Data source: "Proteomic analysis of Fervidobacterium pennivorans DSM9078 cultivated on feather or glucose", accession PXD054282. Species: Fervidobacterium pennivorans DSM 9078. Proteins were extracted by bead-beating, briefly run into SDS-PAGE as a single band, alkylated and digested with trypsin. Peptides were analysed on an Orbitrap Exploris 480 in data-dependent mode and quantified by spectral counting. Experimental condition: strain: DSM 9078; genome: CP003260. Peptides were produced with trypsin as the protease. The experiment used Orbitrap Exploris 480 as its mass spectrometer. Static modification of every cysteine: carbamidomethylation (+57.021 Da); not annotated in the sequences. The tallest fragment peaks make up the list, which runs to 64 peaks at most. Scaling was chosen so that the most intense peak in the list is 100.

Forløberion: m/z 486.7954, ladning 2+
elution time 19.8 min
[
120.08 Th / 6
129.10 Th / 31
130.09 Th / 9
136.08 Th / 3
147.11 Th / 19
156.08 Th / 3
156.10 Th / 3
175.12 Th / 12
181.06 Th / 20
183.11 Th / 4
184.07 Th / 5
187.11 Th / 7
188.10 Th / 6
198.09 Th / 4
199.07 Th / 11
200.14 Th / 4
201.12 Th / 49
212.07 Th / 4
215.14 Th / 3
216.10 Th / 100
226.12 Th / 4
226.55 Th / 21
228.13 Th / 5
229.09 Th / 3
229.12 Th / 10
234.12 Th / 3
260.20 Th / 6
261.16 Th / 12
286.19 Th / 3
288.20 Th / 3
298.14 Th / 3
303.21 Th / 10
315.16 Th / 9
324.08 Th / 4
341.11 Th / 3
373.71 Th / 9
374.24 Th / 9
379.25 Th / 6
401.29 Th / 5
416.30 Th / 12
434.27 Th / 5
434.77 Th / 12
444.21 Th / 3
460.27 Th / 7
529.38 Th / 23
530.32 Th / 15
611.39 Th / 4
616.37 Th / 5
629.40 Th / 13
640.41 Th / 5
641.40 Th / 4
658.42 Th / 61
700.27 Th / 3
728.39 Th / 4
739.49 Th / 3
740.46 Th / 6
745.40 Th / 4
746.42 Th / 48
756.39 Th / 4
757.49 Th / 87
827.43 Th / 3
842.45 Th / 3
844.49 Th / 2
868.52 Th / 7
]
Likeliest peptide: SQVEIIRK
Match confidence: confident
PTMs: none; Error: -0.1 ppm; Matched intensity: 65%; Bond coverage: 6 of 7; Neutral mass: 971.576 Da
Ion assignments:
[
120.08 Th / 6 <n/a>
129.10 Th / 31 <y1-H2O>
130.09 Th / 9 <y1-NH3>
136.08 Th / 3 <n/a>
147.11 Th / 19 <y1>
156.08 Th / 3 <n/a>
156.10 Th / 3 <n/a>
175.12 Th / 12 <n/a>
181.06 Th / 20 <n/a>
183.11 Th / 4 <n/a>
184.07 Th / 5 <n/a>
187.11 Th / 7 <n/a>
188.10 Th / 6 <a2>
198.09 Th / 4 <b2-H2O>
199.07 Th / 11 <b2-NH3>
200.14 Th / 4 <int QV-CO>
201.12 Th / 49 <int VE-CO>
212.07 Th / 4 <n/a>
215.14 Th / 3 <n/a>
216.10 Th / 100 <b2>
226.12 Th / 4 <n/a>
226.55 Th / 21 <n/a>
228.13 Th / 5 <int QV>
229.09 Th / 3 <n/a>
229.12 Th / 10 <int VE>
234.12 Th / 3 <n/a>
260.20 Th / 6 <n/a>
261.16 Th / 12 <n/a>
286.19 Th / 3 <y2-NH3>
288.20 Th / 3 <n/a>
298.14 Th / 3 <b3-NH3>
303.21 Th / 10 <y2>
315.16 Th / 9 <b3>
324.08 Th / 4 <n/a>
341.11 Th / 3 <n/a>
373.71 Th / 9 <n/a>
374.24 Th / 9 <n/a>
379.25 Th / 6 <y6^2>
401.29 Th / 5 <n/a>
416.30 Th / 12 <y3>
434.27 Th / 5 <y7-H2O^2>
434.77 Th / 12 <y7-NH3^2>
444.21 Th / 3 <b4>
460.27 Th / 7 <n/a>
529.38 Th / 23 <y4>
530.32 Th / 15 <n/a>
611.39 Th / 4 <n/a>
616.37 Th / 5 <n/a>
629.40 Th / 13 <n/a>
640.41 Th / 5 <y5-H2O>
641.40 Th / 4 <y5-NH3>
658.42 Th / 61 <y5>
700.27 Th / 3 <n/a>
728.39 Th / 4 <n/a>
739.49 Th / 3 <n/a>
740.46 Th / 6 <y6-NH3>
745.40 Th / 4 <n/a>
746.42 Th / 48 <n/a>
756.39 Th / 4 <n/a>
757.49 Th / 87 <y6>
827.43 Th / 3 <n/a>
842.45 Th / 3 <n/a>
844.49 Th / 2 <n/a>
868.52 Th / 7 <y7-NH3>
]